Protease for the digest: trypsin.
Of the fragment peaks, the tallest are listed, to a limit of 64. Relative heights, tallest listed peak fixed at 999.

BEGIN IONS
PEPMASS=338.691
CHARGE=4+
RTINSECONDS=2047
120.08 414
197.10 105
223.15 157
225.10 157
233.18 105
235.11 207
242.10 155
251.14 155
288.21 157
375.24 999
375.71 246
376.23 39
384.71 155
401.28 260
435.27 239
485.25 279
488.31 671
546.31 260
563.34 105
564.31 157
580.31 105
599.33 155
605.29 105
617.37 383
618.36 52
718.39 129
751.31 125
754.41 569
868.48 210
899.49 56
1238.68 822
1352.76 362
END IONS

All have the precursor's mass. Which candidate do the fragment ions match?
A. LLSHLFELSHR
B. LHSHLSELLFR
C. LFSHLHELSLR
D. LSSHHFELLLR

Answer: C
The b and y ions that match come to 1 for A, 2 for B, 8 for C and 3 for D.

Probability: 0.99
Labelled peaks:
- 375.24: y3
- 1238.68: y10
- 488.31: y4
- 754.41: y6
- 120.08: imm. F
- 617.37: y5
- 485.25: b4
- 546.31: y9++
- 288.21: y2
- 580.31: b5-H2O